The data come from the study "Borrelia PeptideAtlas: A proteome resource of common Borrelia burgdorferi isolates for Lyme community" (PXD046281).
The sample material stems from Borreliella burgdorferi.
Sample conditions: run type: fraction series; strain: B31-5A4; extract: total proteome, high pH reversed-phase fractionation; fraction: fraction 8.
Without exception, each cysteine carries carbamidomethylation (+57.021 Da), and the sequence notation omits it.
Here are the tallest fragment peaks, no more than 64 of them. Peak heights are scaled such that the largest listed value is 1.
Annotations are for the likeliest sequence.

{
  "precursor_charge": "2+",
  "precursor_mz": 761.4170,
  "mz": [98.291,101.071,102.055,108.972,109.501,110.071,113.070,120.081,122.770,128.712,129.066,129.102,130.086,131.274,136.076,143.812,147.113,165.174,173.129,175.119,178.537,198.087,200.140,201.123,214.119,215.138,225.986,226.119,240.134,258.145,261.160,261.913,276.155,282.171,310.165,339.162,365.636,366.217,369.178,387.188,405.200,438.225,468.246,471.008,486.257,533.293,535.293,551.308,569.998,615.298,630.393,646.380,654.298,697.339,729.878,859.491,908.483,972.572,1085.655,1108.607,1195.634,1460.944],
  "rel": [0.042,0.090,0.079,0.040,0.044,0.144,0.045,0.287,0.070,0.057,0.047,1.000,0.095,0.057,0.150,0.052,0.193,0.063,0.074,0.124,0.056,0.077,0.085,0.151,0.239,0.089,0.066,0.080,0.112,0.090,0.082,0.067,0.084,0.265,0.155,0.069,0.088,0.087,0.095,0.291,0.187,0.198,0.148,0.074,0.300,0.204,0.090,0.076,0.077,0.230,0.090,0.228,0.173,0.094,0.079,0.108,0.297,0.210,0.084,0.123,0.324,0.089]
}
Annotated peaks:
  147.113 y1
  276.155 y2
  405.200 y3
  533.293 y4
  258.145 b2
  486.257 b4
  129.102 y1-H2O
  130.086 y1-NH3
  387.188 y3-H2O
  240.134 b2-H2O
  468.246 b4-H2O
  102.055 Imm-E
  136.076 Imm-Y
Proposed peptide: KEIN[Deamidated]LLNYKEEK, probability 0.55; KEINLLNYKEEK with an M+1 precursor, probability 0.30; KEINLLN[Deamidated]YKEEK, probability 0.05
Measured neutral mass: 1520.819 Da